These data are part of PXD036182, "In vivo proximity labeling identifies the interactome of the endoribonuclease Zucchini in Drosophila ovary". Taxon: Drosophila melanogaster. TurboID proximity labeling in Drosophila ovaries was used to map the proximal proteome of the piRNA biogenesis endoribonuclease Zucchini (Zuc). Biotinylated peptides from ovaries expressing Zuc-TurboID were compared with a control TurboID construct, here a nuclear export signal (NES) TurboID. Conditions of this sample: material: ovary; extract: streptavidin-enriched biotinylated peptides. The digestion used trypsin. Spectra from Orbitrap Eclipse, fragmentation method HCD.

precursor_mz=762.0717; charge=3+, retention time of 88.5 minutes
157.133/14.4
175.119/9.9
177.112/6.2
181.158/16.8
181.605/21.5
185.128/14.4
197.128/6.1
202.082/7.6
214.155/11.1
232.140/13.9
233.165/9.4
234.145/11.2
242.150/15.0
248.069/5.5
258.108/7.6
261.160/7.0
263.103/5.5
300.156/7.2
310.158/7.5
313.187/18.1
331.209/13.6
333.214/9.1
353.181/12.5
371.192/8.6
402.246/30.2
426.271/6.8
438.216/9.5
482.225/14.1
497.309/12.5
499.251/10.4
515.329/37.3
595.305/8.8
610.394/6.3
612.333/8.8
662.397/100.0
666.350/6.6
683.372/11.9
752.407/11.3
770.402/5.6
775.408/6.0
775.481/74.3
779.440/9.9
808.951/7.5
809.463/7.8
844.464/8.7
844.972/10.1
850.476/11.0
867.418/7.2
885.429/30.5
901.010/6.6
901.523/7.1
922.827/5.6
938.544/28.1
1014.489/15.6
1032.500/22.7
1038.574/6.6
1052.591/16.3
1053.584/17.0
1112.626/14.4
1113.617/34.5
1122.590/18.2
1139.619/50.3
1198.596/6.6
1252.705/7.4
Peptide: QIQELASDFLSNYIFLAVGR (0.99)
Precursor error: +1.5 ppm | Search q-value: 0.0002
Fragment annotation:
ion	m/z
y6	662.397
y7	775.481
y10	1139.619
y5	515.329
b8	885.429
y4	402.246
y8	938.544
b9	1032.500
y10-NH3	1122.590
y9	1052.591
b9-H2O	1014.489
b2	242.150
b4-NH3	482.225
y2	232.140
y3	331.209
b3-NH3	353.181
b6	683.372
a2	214.155
b4	499.251
y1	175.119
internal-FL-CO	233.165
b5	612.333
b5-NH3	595.305
internal-IQE	371.192
internal-QE	258.108
internal-SN	202.082
y11	1252.705
b8-H2O	867.418
internal-FL	261.160
b6-NH3	666.350
b7	770.402
internal-DF	263.103
Looks chimeric with: AIQLAISC[Carbamidomethyl]LSSVLAIDFKPNGIEIGVVSK, charge 4, m/z 761.43; its peaks: b2 185.128, y2 234.145, b3 313.187, y3 333.214, b4 426.271, b5 497.309, b6 610.394, y11 1112.626